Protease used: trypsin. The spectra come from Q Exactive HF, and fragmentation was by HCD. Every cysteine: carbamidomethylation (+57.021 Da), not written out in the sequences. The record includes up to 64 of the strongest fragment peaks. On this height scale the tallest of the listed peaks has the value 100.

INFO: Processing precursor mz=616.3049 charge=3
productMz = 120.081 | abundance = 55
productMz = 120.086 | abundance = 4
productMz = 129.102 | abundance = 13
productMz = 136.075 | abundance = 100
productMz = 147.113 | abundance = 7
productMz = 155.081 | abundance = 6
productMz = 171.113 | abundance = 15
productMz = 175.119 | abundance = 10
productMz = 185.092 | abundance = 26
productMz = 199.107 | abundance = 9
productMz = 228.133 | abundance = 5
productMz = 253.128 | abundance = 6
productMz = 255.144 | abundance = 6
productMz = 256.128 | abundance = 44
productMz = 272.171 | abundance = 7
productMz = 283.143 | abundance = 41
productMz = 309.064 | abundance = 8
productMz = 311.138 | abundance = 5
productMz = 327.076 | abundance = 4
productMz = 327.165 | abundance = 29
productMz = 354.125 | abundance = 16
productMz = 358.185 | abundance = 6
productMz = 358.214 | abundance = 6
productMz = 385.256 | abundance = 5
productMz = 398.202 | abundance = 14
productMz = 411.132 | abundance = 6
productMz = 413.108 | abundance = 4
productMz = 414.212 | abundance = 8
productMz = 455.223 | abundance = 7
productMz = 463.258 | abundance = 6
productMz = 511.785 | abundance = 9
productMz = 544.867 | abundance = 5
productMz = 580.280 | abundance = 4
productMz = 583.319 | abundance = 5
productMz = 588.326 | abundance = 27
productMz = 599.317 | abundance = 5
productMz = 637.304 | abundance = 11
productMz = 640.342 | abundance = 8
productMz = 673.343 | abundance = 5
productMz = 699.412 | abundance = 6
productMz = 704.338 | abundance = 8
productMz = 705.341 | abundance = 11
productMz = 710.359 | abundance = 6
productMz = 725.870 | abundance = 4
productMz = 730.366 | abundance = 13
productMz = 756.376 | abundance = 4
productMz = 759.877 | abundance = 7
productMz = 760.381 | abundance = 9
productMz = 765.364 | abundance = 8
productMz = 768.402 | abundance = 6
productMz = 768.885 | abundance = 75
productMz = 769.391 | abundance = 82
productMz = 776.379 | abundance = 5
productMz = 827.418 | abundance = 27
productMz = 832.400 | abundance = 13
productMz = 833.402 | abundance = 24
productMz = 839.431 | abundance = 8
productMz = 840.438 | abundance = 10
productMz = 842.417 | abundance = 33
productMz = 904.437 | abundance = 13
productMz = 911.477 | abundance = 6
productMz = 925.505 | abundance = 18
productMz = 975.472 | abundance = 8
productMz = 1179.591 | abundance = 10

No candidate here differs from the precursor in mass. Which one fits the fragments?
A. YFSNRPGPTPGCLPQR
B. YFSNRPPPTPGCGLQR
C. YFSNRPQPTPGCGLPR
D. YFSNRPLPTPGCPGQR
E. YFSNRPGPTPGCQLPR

E, i.e. YFSNRPGPTPGCQLPR. b and y ions matched in the spectrum: 10 for A, 6 for B, 9 for C, 6 for D and 12 for E.

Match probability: 99%
Annotated peaks: 136.075 is imm. Y | 769.391 is y14++ isotope | 768.885 is y14++ | 120.081 is imm. F | 256.128 is int(GPT) | 283.143 is a2 | 842.417 is y15++ | 827.418 is y7 | 171.113 is int(PT-CO) | 730.366 is y6 | 175.119 is y1 | 1179.591 is y11 | 199.107 is int(PT) | 760.381 is y14-NH3++ | 765.364 is b6 | 414.212 is y7++ | 272.171 is y2 | 759.877 is y14-H2O++ | 155.081 is int(PG) | 358.185 is int(SNR) | 255.144 is y2-NH3 | 385.256 is y3 | 311.138 is b2 | 673.343 is y5